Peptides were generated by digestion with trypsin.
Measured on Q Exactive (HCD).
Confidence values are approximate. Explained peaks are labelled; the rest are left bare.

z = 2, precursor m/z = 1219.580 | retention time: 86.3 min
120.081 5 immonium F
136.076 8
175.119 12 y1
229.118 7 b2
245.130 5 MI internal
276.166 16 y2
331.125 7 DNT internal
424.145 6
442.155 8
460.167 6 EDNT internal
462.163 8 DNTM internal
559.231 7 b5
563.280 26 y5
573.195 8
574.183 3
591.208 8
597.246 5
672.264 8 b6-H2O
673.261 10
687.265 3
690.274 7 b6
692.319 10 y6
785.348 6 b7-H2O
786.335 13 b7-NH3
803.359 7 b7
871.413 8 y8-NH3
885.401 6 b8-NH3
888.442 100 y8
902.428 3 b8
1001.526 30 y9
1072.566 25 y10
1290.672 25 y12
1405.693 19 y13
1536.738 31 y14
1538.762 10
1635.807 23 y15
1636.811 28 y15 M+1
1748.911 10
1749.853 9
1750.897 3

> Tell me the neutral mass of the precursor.
A neutral mass of 2437.145 Da follows from (m/z − 1.00728) × 2.

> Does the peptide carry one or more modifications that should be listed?
No modification to report.

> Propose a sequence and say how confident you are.
1. VEDNTMIVMDAFALPVEGTETR [99%]

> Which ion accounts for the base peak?
For m/z 888.442, the assignment is y8: the last 8 residues (PVEGTETR), charge 1+.

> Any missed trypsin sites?
Zero.

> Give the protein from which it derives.
COP9 signalosome complex subunit 5 (CSN5, Q9XZ58), residues 82 to 103.

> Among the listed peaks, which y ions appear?
y1, y2, y5, y6, y8, y9, y10, y12, y13, y14 and y15.